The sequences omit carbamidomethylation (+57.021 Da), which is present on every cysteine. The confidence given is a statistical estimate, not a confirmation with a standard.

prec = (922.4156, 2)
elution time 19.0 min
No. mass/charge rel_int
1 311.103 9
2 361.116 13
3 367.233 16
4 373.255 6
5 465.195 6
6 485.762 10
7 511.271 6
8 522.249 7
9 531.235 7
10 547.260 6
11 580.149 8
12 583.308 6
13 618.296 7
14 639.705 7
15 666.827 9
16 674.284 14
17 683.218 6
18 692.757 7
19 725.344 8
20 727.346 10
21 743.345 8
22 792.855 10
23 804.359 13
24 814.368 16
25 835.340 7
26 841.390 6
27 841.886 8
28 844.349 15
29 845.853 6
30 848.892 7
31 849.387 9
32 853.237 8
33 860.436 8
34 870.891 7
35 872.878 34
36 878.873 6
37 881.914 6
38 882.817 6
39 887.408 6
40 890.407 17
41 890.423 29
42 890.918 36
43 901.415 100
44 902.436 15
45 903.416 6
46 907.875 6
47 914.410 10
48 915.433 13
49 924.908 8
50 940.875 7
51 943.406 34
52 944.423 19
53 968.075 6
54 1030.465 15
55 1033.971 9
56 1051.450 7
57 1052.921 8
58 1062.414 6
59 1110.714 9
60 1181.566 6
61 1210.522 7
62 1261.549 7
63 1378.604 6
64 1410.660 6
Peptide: VPGLTDCAEPGEAPQM(ox)R
Confidence in the match: 0.99
Molecular formula: C75H122N22O28S2; Theoretical neutral mass: 1842.8240 Da; Explained intensity: 37%; Bond coverage: 9 of 16; Protein match: Protein unc-13 homolog D (Unc13d, B2RUP2); Protein positions: 1024-1040; Precursor neutral mass: 1842.817 Da
Peaks accounted for: 361.116: int CAE | 367.233: b4+ | 547.260: y4+ | 583.308: b6+ | 618.296: y5+ | 743.345: b7+ | 804.359: y7+ | 814.368: b8+ | 872.878: y16++ | 901.415: y8+ | 943.406: b9+ | 1030.465: y9+ | 1261.549: y11+

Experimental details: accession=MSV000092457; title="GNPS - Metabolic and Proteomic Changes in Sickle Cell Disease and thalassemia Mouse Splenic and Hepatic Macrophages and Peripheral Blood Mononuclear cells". Organism of origin: Mus musculus. Conditions of this sample: material: spleen macrophages; health: beta-thalassemia; genotype: Hbbth3/+ (heterozygous beta1/beta2 globin deletion). The proteins had been digested by trypsin. The spectra were recorded on timsTOF Pro 2.